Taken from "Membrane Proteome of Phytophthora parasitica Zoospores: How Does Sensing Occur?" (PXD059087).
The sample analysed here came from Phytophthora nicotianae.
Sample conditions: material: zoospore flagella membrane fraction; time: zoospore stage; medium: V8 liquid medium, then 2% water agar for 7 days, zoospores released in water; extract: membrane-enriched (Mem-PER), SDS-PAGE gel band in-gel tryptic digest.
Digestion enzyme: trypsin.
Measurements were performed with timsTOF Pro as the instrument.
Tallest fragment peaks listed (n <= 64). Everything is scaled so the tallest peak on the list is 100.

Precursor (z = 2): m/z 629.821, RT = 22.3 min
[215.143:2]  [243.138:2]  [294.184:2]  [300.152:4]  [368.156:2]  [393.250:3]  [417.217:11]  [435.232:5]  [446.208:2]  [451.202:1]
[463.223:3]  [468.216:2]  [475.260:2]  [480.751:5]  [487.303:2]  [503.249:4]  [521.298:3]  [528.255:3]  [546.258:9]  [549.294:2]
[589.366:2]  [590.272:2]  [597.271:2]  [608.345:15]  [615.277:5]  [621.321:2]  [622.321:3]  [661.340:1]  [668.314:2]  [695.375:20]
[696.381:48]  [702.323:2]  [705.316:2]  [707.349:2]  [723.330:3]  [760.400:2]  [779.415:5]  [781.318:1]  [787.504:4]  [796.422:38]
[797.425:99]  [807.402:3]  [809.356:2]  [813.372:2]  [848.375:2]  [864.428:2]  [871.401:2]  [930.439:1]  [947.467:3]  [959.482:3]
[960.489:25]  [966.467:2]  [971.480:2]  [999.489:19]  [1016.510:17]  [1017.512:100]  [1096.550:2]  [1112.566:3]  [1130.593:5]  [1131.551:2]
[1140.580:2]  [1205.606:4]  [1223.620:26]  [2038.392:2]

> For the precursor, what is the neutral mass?
In daltons, 1257.627, from (m/z − 1.00728) × 2.

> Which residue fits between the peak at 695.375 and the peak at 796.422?
The observed gap, 101.047, agrees with the residue mass of threonine (T), 101.048.

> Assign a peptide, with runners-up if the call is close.
ELGYTSSQVFK (confidence 0.99)

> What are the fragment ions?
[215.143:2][a2]  [243.138:2][b2]  [294.184:2][y2]  [300.152:4][b3]  [368.156:2][none]  [393.250:3][y3]  [417.217:11][none]  [435.232:5][none]  [446.208:2][none]  [451.202:1][none]
[463.223:3][b4]  [468.216:2][none]  [475.260:2][none]  [480.751:5][none]  [487.303:2][none]  [503.249:4][none]  [521.298:3][y4]  [528.255:3][none]  [546.258:9][b5-H2O]  [549.294:2][none]
[589.366:2][none]  [590.272:2][none]  [597.271:2][none]  [608.345:15][y5]  [615.277:5][none]  [621.321:2][none]  [622.321:3][none]  [661.340:1][none]  [668.314:2][none]  [695.375:20][y6]
[696.381:48][none]  [702.323:2][none]  [705.316:2][none]  [707.349:2][none]  [723.330:3][none]  [760.400:2][none]  [779.415:5][none]  [781.318:1][none]  [787.504:4][none]  [796.422:38][y7]
[797.425:99][none]  [807.402:3][none]  [809.356:2][none]  [813.372:2][none]  [848.375:2][b8-H2O]  [864.428:2][none]  [871.401:2][none]  [930.439:1][none]  [947.467:3][none]  [959.482:3][y8]
[960.489:25][none]  [966.467:2][none]  [971.480:2][none]  [999.489:19][y9-NH3]  [1016.510:17][y9]  [1017.512:100][none]  [1096.550:2][none]  [1112.566:3][y10-NH3]  [1130.593:5][none]  [1131.551:2][none]
[1140.580:2][none]  [1205.606:4][none]  [1223.620:26][none]  [2038.392:2][none]

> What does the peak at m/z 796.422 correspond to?
The peak at m/z 796.422 is the ion y7, which here means the last 7 residues (TSSQVFK), charge 1+.